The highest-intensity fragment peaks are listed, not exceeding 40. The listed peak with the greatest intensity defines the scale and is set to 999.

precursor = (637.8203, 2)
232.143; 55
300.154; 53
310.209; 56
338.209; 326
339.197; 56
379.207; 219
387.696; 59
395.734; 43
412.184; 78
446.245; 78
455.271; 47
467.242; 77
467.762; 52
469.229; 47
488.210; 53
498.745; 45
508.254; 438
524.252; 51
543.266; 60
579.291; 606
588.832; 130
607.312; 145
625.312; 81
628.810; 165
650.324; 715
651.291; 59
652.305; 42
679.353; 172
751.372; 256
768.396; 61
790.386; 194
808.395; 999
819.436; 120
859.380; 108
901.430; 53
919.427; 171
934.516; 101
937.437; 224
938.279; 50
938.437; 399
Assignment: (pyro)-QLIEGTAAEFGR - 0.99
Mods: cyclisation to pyroglutamate on the N-terminus
Formula: C56H87N15O19
Calculated monoisotopic mass: 1273.6303 Da
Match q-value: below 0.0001
Species: Caulobacter vibrioides
Neutral mass: 1273.626 Da
Peak assignments:
| m/z | ion |
|---|---|
| 808.40 | y8 |
| 650.32 | y6 |
| 579.29 | y5 |
| 508.25 | y4 |
| 338.21 | b3 |
| 751.37 | y7 |
| 937.44 | y9 |
| 379.21 | y3 |
| 790.39 | y8-H2O |
| 919.43 | y9-H2O |
| 628.81 | parent-H2O^2 |
| 607.31 | b6-H2O |
| 625.31 | b6 |
| 467.24 | b4 |
| 310.21 | a3 |
| 232.14 | y2 |
| 300.15 | int IEG |
| 469.23 | y9^2 |

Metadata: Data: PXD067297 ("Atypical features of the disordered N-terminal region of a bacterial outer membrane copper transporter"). Sample from Caulobacter vibrioides NA1000. Conditions of this sample: strain: NA1000; medium: PYE. Peptides were generated by digestion with trypsin. Source instrument: timsTOF Pro.